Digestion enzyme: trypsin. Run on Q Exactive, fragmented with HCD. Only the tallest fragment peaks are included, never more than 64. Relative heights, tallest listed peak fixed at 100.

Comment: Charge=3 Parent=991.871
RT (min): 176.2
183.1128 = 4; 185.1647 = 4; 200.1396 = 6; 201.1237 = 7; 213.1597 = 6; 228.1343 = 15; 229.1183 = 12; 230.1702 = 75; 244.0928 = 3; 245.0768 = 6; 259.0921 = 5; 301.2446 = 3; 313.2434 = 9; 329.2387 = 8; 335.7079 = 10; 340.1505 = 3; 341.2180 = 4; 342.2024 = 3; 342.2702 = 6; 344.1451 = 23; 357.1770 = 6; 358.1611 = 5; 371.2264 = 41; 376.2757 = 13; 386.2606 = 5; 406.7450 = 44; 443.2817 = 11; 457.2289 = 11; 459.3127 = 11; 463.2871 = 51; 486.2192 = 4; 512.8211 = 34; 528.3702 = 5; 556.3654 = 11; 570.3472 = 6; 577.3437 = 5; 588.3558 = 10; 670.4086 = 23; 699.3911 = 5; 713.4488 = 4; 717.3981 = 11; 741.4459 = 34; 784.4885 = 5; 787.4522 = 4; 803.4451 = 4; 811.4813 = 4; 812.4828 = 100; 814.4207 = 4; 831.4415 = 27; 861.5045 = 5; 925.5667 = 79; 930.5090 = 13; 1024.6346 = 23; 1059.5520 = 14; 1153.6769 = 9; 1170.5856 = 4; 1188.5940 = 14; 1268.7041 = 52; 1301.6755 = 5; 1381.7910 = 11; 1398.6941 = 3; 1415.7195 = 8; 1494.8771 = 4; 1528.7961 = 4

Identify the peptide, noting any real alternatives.
(+229.16)-VNINAALVEDIINLEEVNEEM(+15.99)K(+229.16)
Estimated probability: 99%
Alternatives: none

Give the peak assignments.
LV-CO internal (185.1647), NI-CO internal (200.1396), VE-CO internal (201.1237), LV internal (213.1597), NI internal (228.1343), VE internal (229.1183), intact tag (230.1702), NE internal (244.0928), ED internal (245.0768), EE internal (259.0921), a1 (301.2446), b1 (329.2387), EDI-H2O internal (340.1505), IIN internal (341.2180), LVE internal (342.2024), VED internal (344.1451), NLE internal (357.1770), EDI internal (358.1611), y1 (376.2757), b2 (443.2817), LVED internal (457.2289), y2-CH4SO (459.3127), NLEE internal (486.2192), a3 (528.3702), b3 (556.3654), y3-CH4SO (588.3558), b4 (670.4086), a5 (713.4488), y4-CH4SO (717.3981), b5 (741.4459), a6 (784.4885), b6 (812.4828), y5-CH4SO (831.4415), b7 (925.5667), y6-CH4SO (930.5090), b8 (1024.6346), y7-CH4SO (1059.5520), b9 (1153.6769), y8-CH4SO (1188.5940), b10 (1268.7041), y9-CH4SO (1301.6755), b11 (1381.7910), y10-CH4SO (1415.7195), b12 (1494.8771), y11-CH4SO (1528.7961)

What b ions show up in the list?
b1, b2, b3, b4, b5, b6, b7, b8, b9, b10, b11 and b12.

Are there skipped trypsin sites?
Zero.